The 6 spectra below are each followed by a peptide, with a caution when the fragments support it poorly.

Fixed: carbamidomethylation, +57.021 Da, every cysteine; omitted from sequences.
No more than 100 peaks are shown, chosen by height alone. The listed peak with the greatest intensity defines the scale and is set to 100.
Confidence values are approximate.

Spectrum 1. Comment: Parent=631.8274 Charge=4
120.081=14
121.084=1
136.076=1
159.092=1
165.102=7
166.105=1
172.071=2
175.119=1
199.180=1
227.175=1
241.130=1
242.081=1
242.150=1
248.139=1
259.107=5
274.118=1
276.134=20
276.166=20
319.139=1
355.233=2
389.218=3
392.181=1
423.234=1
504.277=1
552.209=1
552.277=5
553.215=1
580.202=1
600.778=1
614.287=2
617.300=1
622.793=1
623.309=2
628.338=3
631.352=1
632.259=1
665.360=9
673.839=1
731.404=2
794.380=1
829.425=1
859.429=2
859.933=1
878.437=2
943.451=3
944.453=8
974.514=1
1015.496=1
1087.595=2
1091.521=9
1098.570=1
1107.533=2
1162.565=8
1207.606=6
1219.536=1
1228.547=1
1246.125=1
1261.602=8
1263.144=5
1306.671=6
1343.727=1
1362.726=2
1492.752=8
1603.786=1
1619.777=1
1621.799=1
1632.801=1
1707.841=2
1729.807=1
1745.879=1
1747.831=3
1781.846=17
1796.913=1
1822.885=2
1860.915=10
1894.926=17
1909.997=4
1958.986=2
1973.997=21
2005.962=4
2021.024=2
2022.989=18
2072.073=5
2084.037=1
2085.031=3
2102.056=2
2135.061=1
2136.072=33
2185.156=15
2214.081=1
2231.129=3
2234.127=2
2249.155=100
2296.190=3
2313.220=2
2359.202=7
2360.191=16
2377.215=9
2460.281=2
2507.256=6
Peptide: FQIIQLPNRHDFHM[+15.9949]NILDTR [99%]
Matched intensity: 46%
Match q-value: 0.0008
Protein match: Programmed cell death protein 1 (Pdcd1, Q02242)
Protein's organism: Mus musculus
Observed mass: 2523.280 Da
Residues whose order the peaks leave open: P7-D11, N15-I16, L17-D18
Peak labels: 120.081 (immonium F) | 121.084 (immonium F M+1) | 175.119 (y1) | 199.180 (II-CO internal) | 227.175 (II internal) | 242.150 (QI internal) | 248.139 (a2) | 259.107 (b2-NH3) | 276.134 (b2) | 276.166 (y2) | 355.233 (QII internal) | 389.218 (b3) | 504.277 (y4) | 731.404 (y6) | 878.437 (y7) | 1015.496 (y8) | 1098.570 (y9-CH4SO) | 1162.565 (y9) | 1362.726 (b11) | 1781.846 (y14) | 1894.926 (y15) | 1958.986 (y16-CH4SO) | 2005.962 (y16-NH3) | 2021.024 (b16) | 2022.989 (y16) | 2072.073 (y17-CH4SO) | 2136.072 (y17) | 2185.156 (y18-CH4SO) | 2231.129 (b18-H2O) | 2313.220 (y19-CH4SO) | 2359.202 (y19-H2O) | 2360.191 (y19-NH3) | 2377.215 (y19)

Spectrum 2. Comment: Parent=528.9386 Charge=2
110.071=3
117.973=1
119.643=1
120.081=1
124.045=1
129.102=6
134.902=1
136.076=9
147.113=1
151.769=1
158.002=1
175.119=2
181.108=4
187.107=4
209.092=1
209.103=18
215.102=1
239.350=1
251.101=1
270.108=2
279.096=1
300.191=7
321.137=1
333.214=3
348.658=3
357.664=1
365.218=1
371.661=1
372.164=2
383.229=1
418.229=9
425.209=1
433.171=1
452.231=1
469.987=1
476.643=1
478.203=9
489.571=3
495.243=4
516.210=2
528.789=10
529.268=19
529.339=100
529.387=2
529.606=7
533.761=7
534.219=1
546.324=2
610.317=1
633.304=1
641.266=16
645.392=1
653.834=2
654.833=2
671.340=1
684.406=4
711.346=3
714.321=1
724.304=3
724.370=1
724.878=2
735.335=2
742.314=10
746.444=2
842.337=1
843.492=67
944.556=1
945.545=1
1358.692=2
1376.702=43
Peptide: unidentified
Observed mass: 1055.863 Da

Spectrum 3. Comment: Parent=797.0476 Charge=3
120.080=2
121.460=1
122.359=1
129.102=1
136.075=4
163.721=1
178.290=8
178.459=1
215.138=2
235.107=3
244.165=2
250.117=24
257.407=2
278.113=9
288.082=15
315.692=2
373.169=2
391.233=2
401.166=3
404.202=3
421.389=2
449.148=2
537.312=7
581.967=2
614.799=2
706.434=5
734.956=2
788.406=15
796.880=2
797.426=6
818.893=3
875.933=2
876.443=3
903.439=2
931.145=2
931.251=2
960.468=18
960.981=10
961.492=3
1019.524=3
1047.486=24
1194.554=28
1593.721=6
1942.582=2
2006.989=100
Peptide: IPDKENVSSHSFCLASVNCPK [60%]
Observed mass: 2388.121 Da
Peak labels: 120.080 (immonium F) | 129.102 (y1-H2O) | 244.165 (y2) | 404.202 (y3) | 1194.554 (b11) | 1593.721 (y14)

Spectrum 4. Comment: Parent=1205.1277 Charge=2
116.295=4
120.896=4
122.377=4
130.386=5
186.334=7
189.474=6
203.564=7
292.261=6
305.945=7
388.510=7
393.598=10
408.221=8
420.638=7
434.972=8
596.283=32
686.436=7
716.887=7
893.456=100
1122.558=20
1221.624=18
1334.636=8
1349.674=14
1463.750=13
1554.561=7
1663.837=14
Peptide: LLDFGSLSNLQVTQPTVGMNFK [90%]
Matched intensity: 63%
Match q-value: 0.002
Protein match: Small ribosomal subunit protein eS17 (Rps17, P63276)
Protein's organism: Mus musculus
Observed mass: 2408.241 Da
Residues whose order the peaks leave open: L1-L7, S8-L10, T13-Q14, P15-V17, G18-M19, N20-K22
Peak labels: 408.221 (y3) | 596.283 (y5) | 893.456 (y8) | 1122.558 (y10) | 1221.624 (y11) | 1349.674 (y12) | 1663.837 (y15)

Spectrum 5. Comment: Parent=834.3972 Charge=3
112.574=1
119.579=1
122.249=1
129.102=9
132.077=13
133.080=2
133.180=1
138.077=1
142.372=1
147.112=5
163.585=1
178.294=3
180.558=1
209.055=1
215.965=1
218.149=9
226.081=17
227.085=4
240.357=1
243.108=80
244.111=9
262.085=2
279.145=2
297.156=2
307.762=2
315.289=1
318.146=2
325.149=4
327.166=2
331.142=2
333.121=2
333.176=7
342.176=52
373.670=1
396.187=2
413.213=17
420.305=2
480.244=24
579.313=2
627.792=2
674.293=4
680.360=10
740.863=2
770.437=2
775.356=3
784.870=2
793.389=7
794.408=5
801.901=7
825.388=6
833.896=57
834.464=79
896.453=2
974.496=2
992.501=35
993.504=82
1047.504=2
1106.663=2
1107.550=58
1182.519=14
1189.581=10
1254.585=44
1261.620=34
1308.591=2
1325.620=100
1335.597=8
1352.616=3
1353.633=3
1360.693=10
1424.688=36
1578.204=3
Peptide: no confident match
Observed mass: 2500.170 Da

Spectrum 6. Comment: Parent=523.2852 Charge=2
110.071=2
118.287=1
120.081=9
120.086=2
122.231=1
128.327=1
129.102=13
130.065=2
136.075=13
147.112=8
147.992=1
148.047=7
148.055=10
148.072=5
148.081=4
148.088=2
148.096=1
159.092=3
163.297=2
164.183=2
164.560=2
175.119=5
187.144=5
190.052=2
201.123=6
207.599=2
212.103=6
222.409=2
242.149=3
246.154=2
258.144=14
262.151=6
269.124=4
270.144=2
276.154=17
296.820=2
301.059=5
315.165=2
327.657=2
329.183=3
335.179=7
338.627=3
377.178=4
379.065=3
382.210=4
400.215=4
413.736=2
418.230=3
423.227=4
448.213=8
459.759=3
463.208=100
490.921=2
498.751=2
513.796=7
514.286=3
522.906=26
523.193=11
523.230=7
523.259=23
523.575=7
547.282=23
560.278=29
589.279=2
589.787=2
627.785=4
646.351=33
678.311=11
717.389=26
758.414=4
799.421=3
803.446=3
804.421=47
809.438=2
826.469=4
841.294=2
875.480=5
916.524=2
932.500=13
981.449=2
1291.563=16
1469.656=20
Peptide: unassigned
Observed mass: 1044.556 Da

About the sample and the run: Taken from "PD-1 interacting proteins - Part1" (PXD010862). The sample is from Mus musculus. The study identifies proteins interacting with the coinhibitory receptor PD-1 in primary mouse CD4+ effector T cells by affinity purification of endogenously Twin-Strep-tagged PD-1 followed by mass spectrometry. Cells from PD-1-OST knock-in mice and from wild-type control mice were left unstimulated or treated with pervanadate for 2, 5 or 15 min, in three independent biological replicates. Protein digestion was performed with trypsin. Tandem mass spectra were obtained on Orbitrap Fusion Lumos. Where isotope peaks gave a fragment's charge, it was converted to its singly charged m/z.